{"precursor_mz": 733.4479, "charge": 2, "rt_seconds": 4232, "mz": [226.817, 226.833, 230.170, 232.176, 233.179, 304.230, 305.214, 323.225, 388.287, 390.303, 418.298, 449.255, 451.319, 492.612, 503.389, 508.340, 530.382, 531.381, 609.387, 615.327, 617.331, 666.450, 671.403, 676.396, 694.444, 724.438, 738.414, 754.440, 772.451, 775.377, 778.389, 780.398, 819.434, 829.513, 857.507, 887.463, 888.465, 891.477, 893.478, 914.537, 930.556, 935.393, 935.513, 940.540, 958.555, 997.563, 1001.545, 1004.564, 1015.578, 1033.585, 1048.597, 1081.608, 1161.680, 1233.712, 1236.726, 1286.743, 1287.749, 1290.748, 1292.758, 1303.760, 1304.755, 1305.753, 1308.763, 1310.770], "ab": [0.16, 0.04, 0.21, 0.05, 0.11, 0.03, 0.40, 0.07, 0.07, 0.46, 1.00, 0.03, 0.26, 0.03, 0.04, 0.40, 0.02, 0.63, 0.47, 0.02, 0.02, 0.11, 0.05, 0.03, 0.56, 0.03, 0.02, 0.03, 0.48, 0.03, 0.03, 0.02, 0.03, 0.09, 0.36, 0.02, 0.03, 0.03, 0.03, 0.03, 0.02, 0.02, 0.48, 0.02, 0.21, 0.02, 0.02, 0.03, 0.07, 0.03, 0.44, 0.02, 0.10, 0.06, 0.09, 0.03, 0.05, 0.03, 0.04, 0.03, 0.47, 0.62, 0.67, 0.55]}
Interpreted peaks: 451.319 y1, 508.340 y2, 609.387 y3, 772.451 y4, 935.513 y5, 1048.597 y6, 418.298 b1, 531.381 b2, 694.444 b3, 857.507 b4, 958.555 b5, 1015.578 b6, 754.440 y4-H2O, 940.540 b5-H2O, 997.563 b6-H2O, 390.303 a1, 503.389 a2, 666.450 a3, 829.513 a4, 930.556 a5, 724.438 parent-H2O++, 305.214 tag ion
Possible identities: {"(+304.21)-ILYYTGK(+304.21)": 0.99}
PTMs: a TMTpro tag on the N-terminus and a TMTpro tag on K7; Molecular formula: C58[13C]14H114N10[15N]4O17; Precursor mass error: -1.7 ppm; Bond coverage: 6 of 6; Protein match: Elongation factor G 1 (fusA1, Q6MJ13); Protein positions: 35-41; Measured neutral mass: 1464.881 Da; Order not shown by the fragments: none

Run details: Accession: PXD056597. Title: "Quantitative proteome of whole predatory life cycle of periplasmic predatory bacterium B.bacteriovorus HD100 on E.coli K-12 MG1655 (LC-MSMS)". Origin (species): Bdellovibrio bacteriovorus HD100. Sample details: strain: HD100 and K-12 MG1655; material: cell pellet; genotype: wild type; medium: Ca/HEPES buffer. Proteolytic enzyme: trypsin. The measurements were made on Orbitrap Fusion Lumos.